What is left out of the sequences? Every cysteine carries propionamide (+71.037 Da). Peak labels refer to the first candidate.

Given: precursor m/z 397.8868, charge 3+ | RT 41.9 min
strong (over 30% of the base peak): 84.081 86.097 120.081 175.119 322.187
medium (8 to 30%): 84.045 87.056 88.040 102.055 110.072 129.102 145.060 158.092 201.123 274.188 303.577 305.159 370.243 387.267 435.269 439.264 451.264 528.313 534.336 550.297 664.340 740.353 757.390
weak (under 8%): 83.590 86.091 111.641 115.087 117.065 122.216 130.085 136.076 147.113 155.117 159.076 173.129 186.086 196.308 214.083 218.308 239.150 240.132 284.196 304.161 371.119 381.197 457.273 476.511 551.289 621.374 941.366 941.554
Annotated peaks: 175.119 y1 +R, 322.187 y2 +F, 435.269 y3 +L, 550.297 y4 +D, 664.340 y5 +N, 370.243 b3 +KQL, 457.273 b4 +S, 528.313 b5 +A, 757.390 b7 +ND, 158.092 y1-NH3, 305.159 y2-NH3, 239.150 b2-H2O, 240.132 b2-NH3, 120.081 b2-H2O++, 439.264 b4-H2O, 740.353 b7-NH3, 159.076 int SA, 173.129 int LS-CO, 186.086 int AN, 201.123 int LS, 84.045 Imm-Q-NH3, 84.081 Imm-K-NH3, 86.097 Imm-L/I, 87.056 Imm-N, 88.040 Imm-D
Best hit: KQLSANDLFR, probability 99%
Elemental formula: C52H86N16O16 | Mass error: -1.8 ppm | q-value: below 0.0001 | Protein match: Epiplakin 1 (EPPK1, A0A3Q1LMV9) | Position in protein: 1525-1534 | Organism: Bos taurus | Measured neutral mass: 1190.639 Da

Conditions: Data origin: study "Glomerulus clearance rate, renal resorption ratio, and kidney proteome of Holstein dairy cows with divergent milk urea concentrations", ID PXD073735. Origin (species): Bos taurus. Enzyme used for proteolysis: trypsin. Mass spectrometer used: Q Exactive HF.